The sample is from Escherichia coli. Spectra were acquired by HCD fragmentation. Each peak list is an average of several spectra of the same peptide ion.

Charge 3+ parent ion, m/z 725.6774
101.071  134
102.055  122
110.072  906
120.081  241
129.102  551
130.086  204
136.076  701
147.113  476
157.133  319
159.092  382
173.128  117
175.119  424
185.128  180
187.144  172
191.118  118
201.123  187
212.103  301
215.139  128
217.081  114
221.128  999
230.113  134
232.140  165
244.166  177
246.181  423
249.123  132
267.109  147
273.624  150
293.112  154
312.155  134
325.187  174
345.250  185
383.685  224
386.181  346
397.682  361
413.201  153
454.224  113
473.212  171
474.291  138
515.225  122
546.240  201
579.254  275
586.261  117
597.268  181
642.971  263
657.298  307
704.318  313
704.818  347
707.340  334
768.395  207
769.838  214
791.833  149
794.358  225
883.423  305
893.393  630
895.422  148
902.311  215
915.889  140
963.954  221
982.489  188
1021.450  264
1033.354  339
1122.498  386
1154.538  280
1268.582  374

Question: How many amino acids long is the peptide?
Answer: It contains 19 residues.

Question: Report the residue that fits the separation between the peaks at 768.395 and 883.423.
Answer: It works out to 115.028, which fits aspartate (D) (residue mass 115.027).

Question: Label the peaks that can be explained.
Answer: 102.06 [E immonium], 110.07 [H immonium], 120.08 [F immonium], 129.10 [y(1)-H2O], 130.09 [y(1)-NH3], 136.08 [Y immonium], 147.11 [y(1)], 173.13 [y(3)++], 221.13 [a(2)], 246.18 [y(2)], 249.12 [b(2)], 267.11 [int(HE)], 293.11 [int(YE)], 345.25 [y(3)], 386.18 [b(3)], 397.68 [b(7)++], 454.22 [b(8)++], 474.29 [y(4)], 515.23 [b(4)], 586.26 [b(5)], 597.27 [b(11)++], 642.97 [y(17)+++], 657.30 [b(6)], 704.32 [b(13)++], 704.82 [b(13)++ iso1], 768.40 [y(6)], 769.84 [b(14)++], 794.36 [b(7)], 883.42 [y(7)], 895.42 [y(16)++], 915.89 [b(16)++], 963.95 [y(17)++], 982.49 [y(8)], 1154.54 [y(10)], 1268.58 [y(11)]

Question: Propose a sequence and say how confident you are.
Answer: TFHEAAHLNGDVDMYEVVK (99%)